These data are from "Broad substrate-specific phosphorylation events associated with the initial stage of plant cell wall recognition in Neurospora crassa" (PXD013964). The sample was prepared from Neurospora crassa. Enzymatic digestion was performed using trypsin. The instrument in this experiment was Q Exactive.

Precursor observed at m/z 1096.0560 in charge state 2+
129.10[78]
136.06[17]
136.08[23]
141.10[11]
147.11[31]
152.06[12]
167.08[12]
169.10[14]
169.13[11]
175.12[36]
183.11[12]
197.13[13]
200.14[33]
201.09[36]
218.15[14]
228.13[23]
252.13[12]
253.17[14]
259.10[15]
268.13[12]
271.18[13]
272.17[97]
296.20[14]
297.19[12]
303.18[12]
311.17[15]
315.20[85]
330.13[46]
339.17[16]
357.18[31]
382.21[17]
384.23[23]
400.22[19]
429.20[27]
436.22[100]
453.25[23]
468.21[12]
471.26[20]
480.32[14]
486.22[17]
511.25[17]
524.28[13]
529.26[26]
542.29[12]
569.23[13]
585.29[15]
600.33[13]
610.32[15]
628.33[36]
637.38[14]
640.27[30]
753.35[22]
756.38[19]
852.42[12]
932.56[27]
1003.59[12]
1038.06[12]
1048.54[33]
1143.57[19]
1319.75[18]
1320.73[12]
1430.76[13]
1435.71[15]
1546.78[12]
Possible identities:
1. AKAEEVQGSATAPVVLASS(ph)PAK 0.95
Modifications: phosphorylation on S19 | Formula: C91H156N25O35P | Explained intensity: 55% | Cleavages seen: 14 of 21 | From protein: Ubiquitin fusion degradation protein (NCU05582, Q7S6Y1) | Residues: 404-425 | Organism: Neurospora crassa | Observed mass: 2190.097 Da
Peak labels: 315.20 -> y3, 129.10 -> y1-H2O, 330.13 -> internal AEE, 628.33 -> b6, 1048.54 -> y10, 200.14 -> b2, 147.11 -> y1, 357.18 -> internal EVQ, 640.27 -> y6, 429.20 -> internal AEEV, 529.26 -> b5, 384.23 -> y4-H3PO4, 753.35 -> y7, 471.26 -> y5-H3PO4, 756.38 -> b7, 400.22 -> b4, 1143.57 -> b12, 382.21 -> b4-H2O, 511.25 -> b5-H2O, 486.22 -> internal EEVQ, 339.17 -> internal EVQ-H2O, 1435.71 -> y15, 610.32 -> b6-H2O, 253.17 -> b3-H2O, 218.15 -> y2, 480.32 -> internal PVVLA, 296.20 -> internal PVV, 600.33 -> a6, 569.23 -> y5, 271.18 -> b3, 183.11 -> b2-NH3, 297.19 -> y3-H2O, 852.42 -> y8, 542.29 -> y6-H3PO4